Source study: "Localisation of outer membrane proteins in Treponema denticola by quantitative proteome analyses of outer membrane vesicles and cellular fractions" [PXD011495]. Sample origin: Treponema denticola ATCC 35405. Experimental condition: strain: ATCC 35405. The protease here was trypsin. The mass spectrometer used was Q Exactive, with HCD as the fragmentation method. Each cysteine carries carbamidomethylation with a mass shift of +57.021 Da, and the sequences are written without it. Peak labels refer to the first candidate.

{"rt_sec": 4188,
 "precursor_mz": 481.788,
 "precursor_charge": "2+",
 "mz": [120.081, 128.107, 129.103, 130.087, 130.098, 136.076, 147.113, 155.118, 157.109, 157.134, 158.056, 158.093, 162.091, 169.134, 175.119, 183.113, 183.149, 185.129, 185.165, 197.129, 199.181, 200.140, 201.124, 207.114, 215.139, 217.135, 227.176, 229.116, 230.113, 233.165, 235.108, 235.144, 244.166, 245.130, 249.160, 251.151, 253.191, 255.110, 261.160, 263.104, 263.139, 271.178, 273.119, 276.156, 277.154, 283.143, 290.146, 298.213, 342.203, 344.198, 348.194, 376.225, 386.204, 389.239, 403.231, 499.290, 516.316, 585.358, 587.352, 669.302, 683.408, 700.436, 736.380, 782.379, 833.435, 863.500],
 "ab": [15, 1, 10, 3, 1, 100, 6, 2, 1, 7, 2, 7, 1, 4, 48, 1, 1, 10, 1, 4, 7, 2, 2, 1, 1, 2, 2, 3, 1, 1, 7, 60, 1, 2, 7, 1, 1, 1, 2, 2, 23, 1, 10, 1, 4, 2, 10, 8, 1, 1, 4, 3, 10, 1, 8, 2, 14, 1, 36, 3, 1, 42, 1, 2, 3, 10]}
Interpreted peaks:
ion	m/z
y1 +R	175.119
y2 +D	290.146
y3 +L	403.231
y4 +I	516.316
y5 +A	587.352
y6 +L	700.436
y7 +Y	863.500
b2 +VY	263.139
b3 +L	376.225
y1-H2O	157.109
y1-NH3	158.093
y2-NH3	273.119
y3-NH3	386.204
y4-NH3	499.290
y6-NH3	683.408
b2-H2O	245.130
a2	235.144
internal-LA-CO	157.134
internal-LA	185.129
internal-IL-CO	199.181
internal-LD-CO	201.124
internal-IL	227.176
internal-LD	229.116
internal-YL-CO	249.160
internal-YL	277.154
internal-LAI	298.213
internal-ILD	342.203
internal-YLA	348.194
Imm-Y	136.076
Match: VYLAILDR
Match confidence: very strong, 99%
Alternative assignments: none found
Formula: C45H75N11O12; Theoretical neutral mass: 961.5597 Da; Share of listed intensity explained: 82%; Protein: CTP synthase (pyrG, Q73J84); Residues: 95-102; Observed mass: 961.561 Da; Residues the ladder does not order: none